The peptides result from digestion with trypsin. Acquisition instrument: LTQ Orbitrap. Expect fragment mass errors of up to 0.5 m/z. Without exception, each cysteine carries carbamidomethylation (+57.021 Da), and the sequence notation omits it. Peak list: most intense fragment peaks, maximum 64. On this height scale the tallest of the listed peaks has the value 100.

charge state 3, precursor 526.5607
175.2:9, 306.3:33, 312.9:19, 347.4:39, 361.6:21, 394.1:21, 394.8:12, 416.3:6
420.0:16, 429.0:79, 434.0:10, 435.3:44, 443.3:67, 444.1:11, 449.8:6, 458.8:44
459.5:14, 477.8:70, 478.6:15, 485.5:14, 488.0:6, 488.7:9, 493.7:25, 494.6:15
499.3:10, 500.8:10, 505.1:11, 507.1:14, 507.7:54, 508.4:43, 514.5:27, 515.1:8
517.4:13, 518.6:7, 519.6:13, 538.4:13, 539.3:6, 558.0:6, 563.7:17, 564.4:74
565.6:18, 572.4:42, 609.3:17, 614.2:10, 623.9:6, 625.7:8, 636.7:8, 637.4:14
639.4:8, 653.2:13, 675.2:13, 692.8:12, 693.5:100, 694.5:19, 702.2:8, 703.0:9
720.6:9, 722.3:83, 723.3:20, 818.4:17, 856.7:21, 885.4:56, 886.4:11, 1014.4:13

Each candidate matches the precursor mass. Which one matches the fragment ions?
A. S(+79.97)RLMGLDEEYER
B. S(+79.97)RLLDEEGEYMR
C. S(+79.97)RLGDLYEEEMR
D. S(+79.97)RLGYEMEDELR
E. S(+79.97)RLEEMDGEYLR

C = S(+79.97)RLGDLYEEEMR. Matched b and y ions: 5 for A, 5 for B, 20 for C, 5 for D and 6 for E.

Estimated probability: 0.99
Marked peaks: 175.2 -> y1, 306.3 -> y2, 312.9 -> b6-98^2, 347.4 -> y5^2, 361.6 -> b6^2, 429.0 -> y6^2, 435.3 -> y3, 443.3 -> b7^2, 458.8 -> b8-98^2, 485.5 -> y7^2, 507.7 -> b8^2, 564.4 -> y4, 572.4 -> b9^2, 609.3 -> b5, 636.7 -> b10^2, 693.5 -> y5, 694.5 -> y5 13C, 702.2 -> b11^2, 722.3 -> b6, 723.3 -> b6 13C, 885.4 -> b7, 886.4 -> b7 13C, 1014.4 -> b8